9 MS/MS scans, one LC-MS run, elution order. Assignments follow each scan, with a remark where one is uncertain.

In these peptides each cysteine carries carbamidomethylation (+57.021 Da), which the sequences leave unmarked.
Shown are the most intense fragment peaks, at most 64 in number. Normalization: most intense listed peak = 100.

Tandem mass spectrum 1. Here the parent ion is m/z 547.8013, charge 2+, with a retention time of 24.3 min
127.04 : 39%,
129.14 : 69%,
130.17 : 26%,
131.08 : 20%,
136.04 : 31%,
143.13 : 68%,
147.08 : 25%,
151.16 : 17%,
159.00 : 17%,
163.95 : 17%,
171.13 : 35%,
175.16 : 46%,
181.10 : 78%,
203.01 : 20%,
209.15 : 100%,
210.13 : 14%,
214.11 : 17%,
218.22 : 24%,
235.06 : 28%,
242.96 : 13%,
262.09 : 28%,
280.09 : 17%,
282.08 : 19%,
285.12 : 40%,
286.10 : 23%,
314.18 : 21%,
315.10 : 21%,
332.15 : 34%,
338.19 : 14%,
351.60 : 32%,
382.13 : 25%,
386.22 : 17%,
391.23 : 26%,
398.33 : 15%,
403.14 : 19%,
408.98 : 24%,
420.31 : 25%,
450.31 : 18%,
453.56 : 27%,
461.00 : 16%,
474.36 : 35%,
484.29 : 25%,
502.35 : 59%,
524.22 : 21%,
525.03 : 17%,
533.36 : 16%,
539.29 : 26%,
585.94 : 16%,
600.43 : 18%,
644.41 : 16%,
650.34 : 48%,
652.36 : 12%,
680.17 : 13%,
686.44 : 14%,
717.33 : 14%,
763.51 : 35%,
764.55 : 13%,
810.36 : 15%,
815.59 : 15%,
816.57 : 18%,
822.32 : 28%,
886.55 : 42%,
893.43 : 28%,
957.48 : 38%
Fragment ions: 147.08 -> y1 +K; 218.22 -> y2 +A; 332.15 -> y3 +N; 502.35 -> y5 +GI; 686.44 -> y7 +IA; 815.59 -> y8 +E; 886.55 -> y9 +A; 957.48 -> y10 +A; 209.15 -> b2 +HA; 280.09 -> b3 +A; 650.34 -> b7; 763.51 -> b8 +I; 129.14 -> y1-H2O; 314.18 -> y3-H2O; 262.09 -> b3-H2O; 391.23 -> b4-H2O; 181.10 -> a2; 764.55 -> b8 M+1
Best match: HAAEIAGINAK
Confidence: 0.99
Chemical formula: C47H79N15O15; Protein: Ribose/xylose/arabinose/galactoside ABC-type transport systems, permease components (MSMEG_3601, A0QYB6); Species: Mycolicibacterium smegmatis

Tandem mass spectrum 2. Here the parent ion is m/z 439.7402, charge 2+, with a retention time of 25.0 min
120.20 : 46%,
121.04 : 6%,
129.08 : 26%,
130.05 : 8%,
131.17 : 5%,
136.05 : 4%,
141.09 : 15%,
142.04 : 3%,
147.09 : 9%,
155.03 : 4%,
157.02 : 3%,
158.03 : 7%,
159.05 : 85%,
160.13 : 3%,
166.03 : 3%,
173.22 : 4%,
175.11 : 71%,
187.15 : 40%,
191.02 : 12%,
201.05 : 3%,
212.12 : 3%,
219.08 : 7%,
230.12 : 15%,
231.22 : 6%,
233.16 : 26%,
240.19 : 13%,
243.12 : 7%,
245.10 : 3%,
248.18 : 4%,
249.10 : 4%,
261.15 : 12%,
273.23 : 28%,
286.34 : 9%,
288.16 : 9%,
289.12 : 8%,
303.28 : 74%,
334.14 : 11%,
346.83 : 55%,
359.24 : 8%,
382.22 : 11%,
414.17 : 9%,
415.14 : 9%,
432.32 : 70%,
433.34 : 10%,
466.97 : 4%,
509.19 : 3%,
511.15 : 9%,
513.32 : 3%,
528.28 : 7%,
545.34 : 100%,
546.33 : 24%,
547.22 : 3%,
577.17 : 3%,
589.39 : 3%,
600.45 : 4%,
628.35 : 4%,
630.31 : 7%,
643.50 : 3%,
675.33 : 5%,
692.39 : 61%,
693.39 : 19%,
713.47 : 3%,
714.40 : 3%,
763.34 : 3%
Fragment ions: 175.11 -> y1 +R; 303.28 -> y2 +K; 432.32 -> y3 +E; 545.34 -> y4 +L; 273.23 -> y4^2; 692.39 -> y5 +F; 346.83 -> y5^2; 382.22 -> y6^2 +A; 187.15 -> b2 +DA; 334.14 -> b3 +F; 414.17 -> y3-H2O; 415.14 -> y3-NH3; 528.28 -> y4-NH3; 159.05 -> a2; 120.20 -> imm(F); 433.34 -> y3 M+1; 546.33 -> y4 M+1; 693.39 -> y5 M+1
Best match: DAFLEKR
Confidence: 0.99
Chemical formula: C39H63N11O12; Protein: 1,4-dihydroxy-2-naphthoyl-CoA synthase (menB, A0QRD3); Species: Mycolicibacterium smegmatis

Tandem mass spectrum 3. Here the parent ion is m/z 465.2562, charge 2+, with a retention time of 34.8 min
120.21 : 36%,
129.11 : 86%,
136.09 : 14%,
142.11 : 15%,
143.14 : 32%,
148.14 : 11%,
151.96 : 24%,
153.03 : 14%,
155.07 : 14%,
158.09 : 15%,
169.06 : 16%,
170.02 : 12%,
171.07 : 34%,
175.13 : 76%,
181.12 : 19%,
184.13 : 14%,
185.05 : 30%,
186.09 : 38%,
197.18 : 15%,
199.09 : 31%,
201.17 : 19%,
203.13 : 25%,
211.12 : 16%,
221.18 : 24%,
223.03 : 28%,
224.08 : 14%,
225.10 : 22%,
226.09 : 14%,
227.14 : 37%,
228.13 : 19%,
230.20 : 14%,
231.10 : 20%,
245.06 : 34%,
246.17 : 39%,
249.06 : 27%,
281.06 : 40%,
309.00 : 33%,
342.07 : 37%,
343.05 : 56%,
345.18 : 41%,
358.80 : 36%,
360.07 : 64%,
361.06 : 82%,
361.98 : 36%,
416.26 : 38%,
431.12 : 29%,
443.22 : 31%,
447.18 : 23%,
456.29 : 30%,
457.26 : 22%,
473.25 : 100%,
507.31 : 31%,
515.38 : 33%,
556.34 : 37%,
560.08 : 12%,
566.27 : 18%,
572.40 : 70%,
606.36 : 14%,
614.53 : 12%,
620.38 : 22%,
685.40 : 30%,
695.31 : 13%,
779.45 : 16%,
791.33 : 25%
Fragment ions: 175.13 -> y1 +R; 246.17 -> y2 +A; 345.18 -> y3 +V; 473.25 -> y4 +Q; 572.40 -> y5 +V; 685.40 -> y6 +L; 245.06 -> b2 +ED; 158.09 -> y1-NH3; 456.29 -> parent-H2O^2
Best match: EDLVQVAR
Confidence: 0.99
Chemical formula: C39H68N12O14; Protein: RNA polymerase sigma-F factor (MSMEG_1804, A0QTD8); Species: Mycolicibacterium smegmatis

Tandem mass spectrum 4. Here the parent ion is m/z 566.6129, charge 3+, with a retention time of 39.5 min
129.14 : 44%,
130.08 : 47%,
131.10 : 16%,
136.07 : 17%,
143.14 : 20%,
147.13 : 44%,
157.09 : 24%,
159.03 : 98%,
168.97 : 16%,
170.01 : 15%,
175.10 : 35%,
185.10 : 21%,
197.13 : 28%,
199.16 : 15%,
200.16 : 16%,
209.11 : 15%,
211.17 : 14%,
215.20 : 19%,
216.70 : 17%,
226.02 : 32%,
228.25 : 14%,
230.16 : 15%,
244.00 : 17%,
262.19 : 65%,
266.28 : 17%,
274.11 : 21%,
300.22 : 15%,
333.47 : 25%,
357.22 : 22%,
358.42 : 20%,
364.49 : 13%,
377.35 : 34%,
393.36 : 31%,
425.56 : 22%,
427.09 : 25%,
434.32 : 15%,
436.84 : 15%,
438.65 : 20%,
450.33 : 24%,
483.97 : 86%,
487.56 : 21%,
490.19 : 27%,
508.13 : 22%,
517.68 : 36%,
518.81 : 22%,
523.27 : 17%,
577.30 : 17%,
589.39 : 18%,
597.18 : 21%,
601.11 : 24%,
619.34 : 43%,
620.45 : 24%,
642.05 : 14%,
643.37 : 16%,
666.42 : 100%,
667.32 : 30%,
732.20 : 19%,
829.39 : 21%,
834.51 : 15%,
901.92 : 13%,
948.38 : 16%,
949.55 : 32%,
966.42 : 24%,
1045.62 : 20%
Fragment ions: 147.13 -> y1 +K; 262.19 -> y2 +D; 377.35 -> y3 +D; 490.19 -> y4 +I; 619.34 -> y5 +E; 393.36 -> b3 +RHV; 197.13 -> b3^2; 450.33 -> b4 +G; 226.02 -> b4^2; 666.42 -> b6 +TD; 427.09 -> b7^2 +W; 966.42 -> b8 +N; 483.97 -> b8^2; 829.39 -> y7-NH3; 266.28 -> a2; 129.14 -> a1 or y1-H2O; 159.03 -> imm(W); 667.32 -> b6 M+1
Best match: RHVGTDWNIEIDDK
Confidence: 0.99
Chemical formula: C73H112N22O25; Protein: Chaperone protein DnaK (dnaK, A0QQC8); Species: Mycolicibacterium smegmatis

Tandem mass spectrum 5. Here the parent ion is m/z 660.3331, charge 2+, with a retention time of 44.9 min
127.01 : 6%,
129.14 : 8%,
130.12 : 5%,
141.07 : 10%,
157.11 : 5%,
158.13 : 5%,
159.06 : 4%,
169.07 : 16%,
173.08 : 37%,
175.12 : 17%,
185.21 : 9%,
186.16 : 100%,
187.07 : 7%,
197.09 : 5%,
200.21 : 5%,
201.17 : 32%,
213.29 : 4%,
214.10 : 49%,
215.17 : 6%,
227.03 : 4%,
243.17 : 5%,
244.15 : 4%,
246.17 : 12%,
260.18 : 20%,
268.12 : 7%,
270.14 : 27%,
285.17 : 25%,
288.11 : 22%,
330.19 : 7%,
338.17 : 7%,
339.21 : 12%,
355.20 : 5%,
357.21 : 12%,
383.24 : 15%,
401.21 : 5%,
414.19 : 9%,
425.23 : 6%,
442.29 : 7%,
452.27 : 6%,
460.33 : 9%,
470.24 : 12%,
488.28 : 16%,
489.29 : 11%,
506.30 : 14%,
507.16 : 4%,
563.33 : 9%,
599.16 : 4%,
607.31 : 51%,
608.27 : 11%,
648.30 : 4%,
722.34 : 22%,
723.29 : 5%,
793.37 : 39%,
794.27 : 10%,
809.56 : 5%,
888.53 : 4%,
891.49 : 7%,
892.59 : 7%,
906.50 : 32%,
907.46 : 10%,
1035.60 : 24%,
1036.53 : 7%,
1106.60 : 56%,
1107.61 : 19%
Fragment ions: 175.12 -> y1 +R; 338.17 -> y2 +Y; 506.30 -> y4 +PA; 607.31 -> y5 +T; 722.34 -> y6 +D; 793.37 -> y7 +A; 906.50 -> y8 +L; 1035.60 -> y9 +E; 1106.60 -> y10 +A; 214.10 -> b2 +NV; 285.17 -> b3 +A; 414.19 -> b4 +E; 157.11 -> y1-H2O; 488.28 -> y4-H2O; 888.53 -> y8-H2O; 197.09 -> b2-NH3; 268.12 -> b3-NH3; 186.16 -> a2; 507.16 -> y4 M+1; 608.27 -> y5 M+1; 723.29 -> y6 M+1; 794.27 -> y7 M+1; 907.46 -> y8 M+1; 1036.53 -> y9 M+1; 1107.61 -> y10 M+1
Best match: NVAELADTPAYR
Confidence: 0.99
Chemical formula: C57H90N16O20

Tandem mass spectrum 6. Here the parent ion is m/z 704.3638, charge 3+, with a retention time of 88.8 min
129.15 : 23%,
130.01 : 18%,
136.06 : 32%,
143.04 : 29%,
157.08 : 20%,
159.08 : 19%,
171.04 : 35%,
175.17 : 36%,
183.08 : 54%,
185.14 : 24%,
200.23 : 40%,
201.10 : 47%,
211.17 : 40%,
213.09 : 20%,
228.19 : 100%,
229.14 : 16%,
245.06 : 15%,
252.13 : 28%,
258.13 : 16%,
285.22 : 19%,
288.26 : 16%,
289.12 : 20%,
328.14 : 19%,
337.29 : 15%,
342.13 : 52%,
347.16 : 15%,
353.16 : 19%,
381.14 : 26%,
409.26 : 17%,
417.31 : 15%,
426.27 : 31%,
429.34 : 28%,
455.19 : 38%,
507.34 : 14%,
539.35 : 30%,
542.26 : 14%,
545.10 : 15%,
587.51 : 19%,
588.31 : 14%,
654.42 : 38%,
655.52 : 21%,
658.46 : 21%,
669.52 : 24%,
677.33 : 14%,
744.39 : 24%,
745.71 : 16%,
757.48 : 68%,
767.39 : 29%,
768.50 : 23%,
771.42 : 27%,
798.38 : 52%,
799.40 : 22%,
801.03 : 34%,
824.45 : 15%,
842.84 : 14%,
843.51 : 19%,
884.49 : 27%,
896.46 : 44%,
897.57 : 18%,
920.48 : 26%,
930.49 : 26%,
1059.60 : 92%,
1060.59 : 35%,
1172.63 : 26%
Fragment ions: 175.17 -> y1 +R; 289.12 -> y2 +N; 426.27 -> y3 +H; 539.35 -> y4 +L; 654.42 -> y5 +D; 767.39 -> y6 +L; 896.46 -> y7 +E; 1059.60 -> y8 +Y; 1172.63 -> y9 +I; 757.48 -> y12^2 +PDE; 801.03 -> y13^2 +S; 228.19 -> b2 +IN; 843.51 -> b15^2; 409.26 -> y3-NH3; 211.17 -> b2-NH3; 200.23 -> a2; 136.06 -> imm(Y); 655.52 -> y5 M+1; 897.57 -> y7 M+1; 1060.59 -> y8 M+1
Best match: INLGLSPDEIYELDLHNR
Confidence: 0.99
Chemical formula: C93H147N25O31; Protein: CobQ/CobB/MinD/ParA nucleotide binding domain-containing protein (MSMEG_0067, A0QNJ7); Species: Mycolicibacterium smegmatis

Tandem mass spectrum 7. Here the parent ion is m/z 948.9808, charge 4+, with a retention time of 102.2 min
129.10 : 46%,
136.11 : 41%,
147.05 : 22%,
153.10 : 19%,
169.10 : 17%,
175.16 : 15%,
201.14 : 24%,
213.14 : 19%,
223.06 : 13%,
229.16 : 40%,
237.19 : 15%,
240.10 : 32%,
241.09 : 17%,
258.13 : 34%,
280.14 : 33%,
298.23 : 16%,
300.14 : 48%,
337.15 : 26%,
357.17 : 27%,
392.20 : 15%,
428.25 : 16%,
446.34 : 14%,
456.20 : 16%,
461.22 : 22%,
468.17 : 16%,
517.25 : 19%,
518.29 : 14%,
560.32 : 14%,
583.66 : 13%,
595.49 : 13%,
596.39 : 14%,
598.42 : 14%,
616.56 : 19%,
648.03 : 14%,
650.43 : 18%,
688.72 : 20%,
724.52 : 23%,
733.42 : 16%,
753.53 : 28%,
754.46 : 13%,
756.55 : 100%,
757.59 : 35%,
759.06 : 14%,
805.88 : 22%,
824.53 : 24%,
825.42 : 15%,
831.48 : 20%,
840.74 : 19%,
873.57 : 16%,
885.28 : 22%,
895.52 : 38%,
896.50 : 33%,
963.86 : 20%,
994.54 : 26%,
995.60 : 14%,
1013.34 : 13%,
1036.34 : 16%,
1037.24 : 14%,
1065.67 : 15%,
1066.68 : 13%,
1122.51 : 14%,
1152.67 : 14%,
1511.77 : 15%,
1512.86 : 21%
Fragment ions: 175.16 -> y1 +R; 446.34 -> y4 +SIA; 517.25 -> y5 +A; 753.53 -> y7 +HV; 824.53 -> y8 +A; 895.52 -> y9 +A; 994.54 -> y10 +V; 1065.67 -> y11 +A; 1152.67 -> y12 +S; 650.43 -> y13^2 +F; 756.55 -> y15^2 +PD; 1036.34 -> y20^2; 1122.51 -> y22^2 +TA; 258.13 -> b2 +EQ; 229.16 -> y2-NH3; 428.25 -> y4-H2O; 598.42 -> y6-H2O; 240.10 -> b2-H2O; 337.15 -> b3-H2O; 468.17 -> b4-H2O; 1511.77 -> y15 or b31-H2O^2; 136.11 -> imm(Y); 754.46 -> y7 M+1; 825.42 -> y8 M+1; 995.60 -> y10 M+1
Best match: EQPMAGVSGATVADHVTAPVTYVPDFSAVAAHVASIAR
Confidence: 0.90
Chemical formula: C167H262N46O53S; Protein: UDP-N-acetylmuramate--L-alanine ligase (murC, A0R015); Species: Mycolicibacterium smegmatis

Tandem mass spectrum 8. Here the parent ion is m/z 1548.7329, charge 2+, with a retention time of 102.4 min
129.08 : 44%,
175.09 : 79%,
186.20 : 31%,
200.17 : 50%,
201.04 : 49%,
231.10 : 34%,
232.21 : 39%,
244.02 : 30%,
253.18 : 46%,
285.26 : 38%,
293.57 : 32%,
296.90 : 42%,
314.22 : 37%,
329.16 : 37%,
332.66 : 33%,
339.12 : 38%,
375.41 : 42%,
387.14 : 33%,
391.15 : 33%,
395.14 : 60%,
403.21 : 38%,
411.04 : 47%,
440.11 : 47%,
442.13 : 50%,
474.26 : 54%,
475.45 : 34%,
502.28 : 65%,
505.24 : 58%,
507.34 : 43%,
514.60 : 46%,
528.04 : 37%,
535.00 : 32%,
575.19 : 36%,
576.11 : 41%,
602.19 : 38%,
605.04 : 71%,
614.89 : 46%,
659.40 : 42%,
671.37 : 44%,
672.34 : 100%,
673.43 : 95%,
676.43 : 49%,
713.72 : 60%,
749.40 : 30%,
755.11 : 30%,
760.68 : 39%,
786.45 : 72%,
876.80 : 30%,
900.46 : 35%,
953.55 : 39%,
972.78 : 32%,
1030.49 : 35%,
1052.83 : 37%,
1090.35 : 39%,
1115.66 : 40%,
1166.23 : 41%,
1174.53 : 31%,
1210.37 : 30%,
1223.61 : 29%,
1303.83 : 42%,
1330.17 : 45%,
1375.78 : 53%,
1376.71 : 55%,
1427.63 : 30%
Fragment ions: 175.09 -> y1 +R; 232.21 -> y2 +G; 474.26 -> y4 +IE; 575.19 -> y5 +T; 672.34 -> y6 +P; 786.45 -> y7 +N; 1375.78 -> y12; 505.24 -> b5; 676.43 -> b7 +GN; 1427.63 -> b14-H2O; 1376.71 -> y12 M+1
Best match: YGQGVGNYLATGTYFEPSLYENPTIEGR
Confidence: 0.90
Chemical formula: C140H202N34O46; Protein: Hydrogenase-2, large subunit (hybC, A0QUM7); Species: Mycolicibacterium smegmatis

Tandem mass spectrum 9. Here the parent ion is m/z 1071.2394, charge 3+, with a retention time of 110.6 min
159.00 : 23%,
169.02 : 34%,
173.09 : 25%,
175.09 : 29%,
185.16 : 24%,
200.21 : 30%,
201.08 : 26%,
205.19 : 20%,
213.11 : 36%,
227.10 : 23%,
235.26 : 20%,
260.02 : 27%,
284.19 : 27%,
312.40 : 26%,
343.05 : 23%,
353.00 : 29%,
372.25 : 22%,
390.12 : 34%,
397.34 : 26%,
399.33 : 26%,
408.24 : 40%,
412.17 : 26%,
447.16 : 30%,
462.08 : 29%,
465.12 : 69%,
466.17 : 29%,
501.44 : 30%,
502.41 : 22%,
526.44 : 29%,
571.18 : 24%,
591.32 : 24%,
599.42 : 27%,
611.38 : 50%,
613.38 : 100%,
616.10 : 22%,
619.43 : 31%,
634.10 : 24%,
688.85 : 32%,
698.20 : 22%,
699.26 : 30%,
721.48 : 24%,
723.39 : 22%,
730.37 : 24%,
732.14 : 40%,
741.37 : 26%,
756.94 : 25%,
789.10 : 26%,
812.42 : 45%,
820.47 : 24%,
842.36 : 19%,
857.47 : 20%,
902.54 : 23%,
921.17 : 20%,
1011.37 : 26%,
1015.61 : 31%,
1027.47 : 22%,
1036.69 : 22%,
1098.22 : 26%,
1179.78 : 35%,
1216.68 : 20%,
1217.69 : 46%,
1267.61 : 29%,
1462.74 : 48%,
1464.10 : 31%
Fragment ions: 175.09 -> y1 +R; 611.38 -> y5; 1179.78 -> y10; 634.10 -> y11^2 +S; 1462.74 -> y13 +PV; 732.14 -> y13^2; 723.39 -> y6-NH3; 699.26 -> b7-H2O; 812.42 -> b8-H2O; 260.02 -> a2; 159.00 -> imm(W)
Best match: TWGASTLIPFFGGLTSIPVSPTLQEPLPER
Confidence: 0.60
Other candidates: something else, 0.40

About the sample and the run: Sample origin: Mycolicibacterium smegmatis. Sample details: material: whole cells; medium: Middlebrook 7H9; time: mid-exponential phase (OD600 0.8); genotype: nagA deletion mutant. Digestion was done with trypsin. Acquisition instrument: Orbitrap Fusion. Low-resolution MS/MS; allow 0.5 m/z on fragment masses.